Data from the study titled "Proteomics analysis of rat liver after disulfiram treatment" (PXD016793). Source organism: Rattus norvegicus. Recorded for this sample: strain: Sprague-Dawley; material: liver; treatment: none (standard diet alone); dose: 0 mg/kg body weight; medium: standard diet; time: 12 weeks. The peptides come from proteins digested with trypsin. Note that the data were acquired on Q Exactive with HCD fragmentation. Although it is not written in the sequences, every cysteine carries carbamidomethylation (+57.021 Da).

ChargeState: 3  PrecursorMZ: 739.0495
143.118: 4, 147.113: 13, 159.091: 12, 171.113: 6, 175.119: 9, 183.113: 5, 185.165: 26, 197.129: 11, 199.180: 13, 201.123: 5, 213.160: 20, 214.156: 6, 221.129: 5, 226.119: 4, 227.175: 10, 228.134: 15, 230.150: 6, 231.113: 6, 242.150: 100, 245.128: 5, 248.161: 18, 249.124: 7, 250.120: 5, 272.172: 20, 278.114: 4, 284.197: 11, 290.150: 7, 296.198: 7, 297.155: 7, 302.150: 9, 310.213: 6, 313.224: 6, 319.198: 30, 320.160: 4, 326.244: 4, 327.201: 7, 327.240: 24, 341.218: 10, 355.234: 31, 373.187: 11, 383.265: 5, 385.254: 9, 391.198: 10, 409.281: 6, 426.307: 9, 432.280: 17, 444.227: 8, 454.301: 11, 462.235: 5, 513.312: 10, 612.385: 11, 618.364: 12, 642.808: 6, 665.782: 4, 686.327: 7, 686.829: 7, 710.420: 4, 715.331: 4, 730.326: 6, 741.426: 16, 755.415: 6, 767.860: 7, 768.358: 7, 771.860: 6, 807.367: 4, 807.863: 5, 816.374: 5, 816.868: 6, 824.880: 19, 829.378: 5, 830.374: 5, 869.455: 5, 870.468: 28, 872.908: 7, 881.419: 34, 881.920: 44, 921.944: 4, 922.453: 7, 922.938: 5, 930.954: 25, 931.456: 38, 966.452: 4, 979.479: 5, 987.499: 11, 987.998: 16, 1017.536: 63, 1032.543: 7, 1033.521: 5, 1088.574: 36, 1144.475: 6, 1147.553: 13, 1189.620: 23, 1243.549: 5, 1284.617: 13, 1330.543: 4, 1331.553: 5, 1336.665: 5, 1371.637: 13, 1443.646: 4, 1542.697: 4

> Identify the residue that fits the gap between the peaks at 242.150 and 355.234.
For a gap of 113.084, the match is leucine or isoleucine (L/I), with residue mass 113.084.

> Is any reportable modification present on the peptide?
No.

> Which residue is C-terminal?
Lysine, i.e. K.

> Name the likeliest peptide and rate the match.
AGLLVLNYSHDYNHWLATK, 99%

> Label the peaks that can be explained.
242.150 b3 | 881.920 y14 2+ isotope | 931.456 y15 2+ isotope | 881.419 y14 2+ | 355.234 b4 | 319.198 y3 | 930.954 y15 2+ | 327.240 a4 | 824.880 y13 2+ | 248.161 y2 | 432.280 y4 | 987.998 y16 2+ isotope | 147.113 y1 | 1147.553 y9 | 1371.637 y11 | 1284.617 y10 | 159.091 immonium W | 618.364 y5 | 987.499 y16 2+ | 454.301 b5 | 284.197 internal GLL | 391.198 internal LNY | 426.307 a5 | 768.358 y12 2+ isotope | 327.201 internal VLN | 686.829 y11 2+ isotope | 872.908 y14-NH3 2+ | 922.453 y15-NH3 2+ | 686.327 y11 2+ | 767.860 y12 2+ | 755.415 y6 | 642.808 y10 2+ | 230.150 y2-H2O | 214.156 a3 | 869.455 y7 | 816.374 y13-NH3 2+ | 383.265 internal GLLV | 921.944 y15-H2O 2+ | 326.244 internal LLV

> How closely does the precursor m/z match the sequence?
Calc. m/z 739.0480, error +2.0 ppm.